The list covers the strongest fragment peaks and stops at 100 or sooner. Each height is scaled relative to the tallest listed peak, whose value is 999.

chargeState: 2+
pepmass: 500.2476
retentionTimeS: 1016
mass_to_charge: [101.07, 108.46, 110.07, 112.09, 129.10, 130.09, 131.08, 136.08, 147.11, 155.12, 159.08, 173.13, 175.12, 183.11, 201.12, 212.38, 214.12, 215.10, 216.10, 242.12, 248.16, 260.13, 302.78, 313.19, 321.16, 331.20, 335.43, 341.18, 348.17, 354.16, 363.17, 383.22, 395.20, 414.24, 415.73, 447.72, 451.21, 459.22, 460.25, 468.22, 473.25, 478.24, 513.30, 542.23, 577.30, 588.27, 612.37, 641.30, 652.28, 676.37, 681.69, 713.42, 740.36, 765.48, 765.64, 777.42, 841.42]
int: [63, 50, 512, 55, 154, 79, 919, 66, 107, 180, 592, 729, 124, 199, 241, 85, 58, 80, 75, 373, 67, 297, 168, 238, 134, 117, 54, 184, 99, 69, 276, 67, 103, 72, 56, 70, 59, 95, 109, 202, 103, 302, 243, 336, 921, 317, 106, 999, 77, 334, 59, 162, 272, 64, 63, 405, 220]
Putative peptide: SATVVM(ox)M(ox)TK (99%)
PTMs: oxidation on M6 and oxidation on M7 | Theoretical neutral mass: 998.4777 Da | Precursor mass error: +3.0 ppm | Explained intensity: 57% | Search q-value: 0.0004 | Order not fixed by the main ion series: S1-A2
Assignments: 129.10 [y(1)-H2O+] | 130.09 [y(1)-NH3+] | 131.08 [a(2)+] | 147.11 [y(1)+] | 159.08 [b(2)+] | 242.12 [b(3)-H2O+] | 248.16 [y(2)+] | 260.13 [b(3)+] | 321.16 [y(5)++] | 331.20 [y(3)-CH4SO+] | 341.18 [b(4)-H2O+] | 395.20 [y(3)+] | 447.72 [y(8)-H2O++] | 478.24 [y(4)-CH4SO+] | 542.23 [y(4)+] | 577.30 [y(5)-CH4SO+] | 641.30 [y(5)+] | 676.37 [y(6)-CH4SO+] | 740.36 [y(6)+] | 777.42 [y(7)-CH4SO+] | 841.42 [y(7)+]

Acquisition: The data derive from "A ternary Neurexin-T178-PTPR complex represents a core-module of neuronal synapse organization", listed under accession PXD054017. The study's record names Mus musculus and Rattus norvegicus. The proteins had been digested by trypsin. Fragmentation technique: HCD.